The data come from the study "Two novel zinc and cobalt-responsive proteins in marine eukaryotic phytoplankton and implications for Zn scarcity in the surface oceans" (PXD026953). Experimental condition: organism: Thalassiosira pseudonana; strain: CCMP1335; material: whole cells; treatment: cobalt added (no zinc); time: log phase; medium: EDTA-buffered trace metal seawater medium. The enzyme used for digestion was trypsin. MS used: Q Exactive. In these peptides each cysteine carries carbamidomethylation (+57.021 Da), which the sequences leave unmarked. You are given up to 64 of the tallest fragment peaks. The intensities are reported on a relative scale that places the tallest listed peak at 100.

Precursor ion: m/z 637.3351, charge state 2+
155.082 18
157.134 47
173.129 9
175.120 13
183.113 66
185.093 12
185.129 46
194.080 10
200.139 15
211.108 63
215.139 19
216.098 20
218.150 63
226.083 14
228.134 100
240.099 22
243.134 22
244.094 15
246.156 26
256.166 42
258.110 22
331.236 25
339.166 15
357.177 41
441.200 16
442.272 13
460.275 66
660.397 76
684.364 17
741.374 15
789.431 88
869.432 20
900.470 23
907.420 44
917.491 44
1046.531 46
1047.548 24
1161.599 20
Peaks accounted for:
218.150	y2+ +AK
331.236	y3+ +L
460.275	y4+ +E
660.397	y6+ +SI
789.431	y7+ +E
917.491	y8+ +Q
1046.531	y9+ +E
228.134	b2+ +LN
357.177	b3+ +E
442.272	y4-H2O+
900.470	y8-NH3+
211.108	b2-NH3+
339.166	b3-H2O+
200.139	a2+
157.134	int(LA-CO)
185.129	int(LA)
215.139	int(IE-CO)
216.098	int(NE-CO)
226.083	int(NE-H2O)
240.099	int(EQ-H2O)
243.134	int(IE)
244.094	int(NE)
258.110	int(EQ)
Candidates:
1. LNEQESIELAK [99%]
Modified residues: none
Matched intensity: 72%
Backbone bonds with an ion: 7 of 10
Measured neutral mass: 1272.656 Da